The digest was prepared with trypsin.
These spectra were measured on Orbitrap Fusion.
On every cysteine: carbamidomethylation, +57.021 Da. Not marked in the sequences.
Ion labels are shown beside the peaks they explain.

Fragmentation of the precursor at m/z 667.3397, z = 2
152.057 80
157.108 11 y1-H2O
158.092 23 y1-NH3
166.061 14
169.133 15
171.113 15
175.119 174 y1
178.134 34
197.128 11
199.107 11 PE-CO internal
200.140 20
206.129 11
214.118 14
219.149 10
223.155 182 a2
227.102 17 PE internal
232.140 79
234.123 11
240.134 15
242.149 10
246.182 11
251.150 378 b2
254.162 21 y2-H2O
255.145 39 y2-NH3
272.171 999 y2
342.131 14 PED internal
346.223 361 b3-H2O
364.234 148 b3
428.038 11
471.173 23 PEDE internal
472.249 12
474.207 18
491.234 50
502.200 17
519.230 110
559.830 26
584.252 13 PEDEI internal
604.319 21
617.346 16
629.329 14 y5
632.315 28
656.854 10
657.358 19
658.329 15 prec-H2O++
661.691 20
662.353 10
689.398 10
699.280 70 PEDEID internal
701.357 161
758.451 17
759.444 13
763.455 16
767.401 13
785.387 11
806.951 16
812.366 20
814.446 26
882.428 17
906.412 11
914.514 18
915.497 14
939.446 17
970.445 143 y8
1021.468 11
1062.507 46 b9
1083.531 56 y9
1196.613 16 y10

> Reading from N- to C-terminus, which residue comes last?
It is arginine (R).

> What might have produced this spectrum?
HLIPEDEIDPR (secure)